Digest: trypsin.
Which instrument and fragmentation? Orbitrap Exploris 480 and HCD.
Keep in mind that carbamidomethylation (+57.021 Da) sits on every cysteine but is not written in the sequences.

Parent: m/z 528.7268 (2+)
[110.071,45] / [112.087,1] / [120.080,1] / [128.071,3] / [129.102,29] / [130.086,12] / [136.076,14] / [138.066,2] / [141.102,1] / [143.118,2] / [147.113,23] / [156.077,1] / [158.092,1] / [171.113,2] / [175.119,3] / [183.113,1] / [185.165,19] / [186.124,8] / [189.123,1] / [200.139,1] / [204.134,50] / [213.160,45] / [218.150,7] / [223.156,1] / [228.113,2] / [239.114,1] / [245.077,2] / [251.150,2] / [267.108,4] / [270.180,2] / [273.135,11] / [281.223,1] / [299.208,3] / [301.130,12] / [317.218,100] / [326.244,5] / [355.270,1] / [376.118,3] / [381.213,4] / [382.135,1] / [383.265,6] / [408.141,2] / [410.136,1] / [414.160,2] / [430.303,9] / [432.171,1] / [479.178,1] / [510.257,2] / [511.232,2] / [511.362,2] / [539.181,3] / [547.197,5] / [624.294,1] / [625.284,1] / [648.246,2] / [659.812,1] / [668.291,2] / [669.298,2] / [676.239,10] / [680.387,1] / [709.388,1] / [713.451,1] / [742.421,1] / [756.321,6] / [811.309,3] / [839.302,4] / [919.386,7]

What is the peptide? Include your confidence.
HYMDEYAK (confidence 99%)

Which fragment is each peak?
147.113: y1
218.150: y2
381.213: y3
510.257: y4
625.284: y5
756.321: y6
919.386: y7
301.130: b2
432.171: b3
547.197: b4
676.239: b5
839.302: b6
129.102: y1-H2O
130.086: y1-NH3
200.139: y2-H2O
414.160: b3-H2O
273.135: a2
648.246: a5
811.309: a6
376.118: internal-MDE
408.141: internal-DEY
410.136: internal-YMD
479.178: internal-DEYA
539.181: internal-YMDE
110.071: immonium H
136.076: immonium Y

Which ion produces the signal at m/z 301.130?
m/z 301.130 is assigned as b2, that is, the first 2 residues (HY), charge 1+.

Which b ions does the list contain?
b2, b3, b4, b5 and b6.

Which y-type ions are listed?
y1, y2, y3, y4, y5, y6 and y7.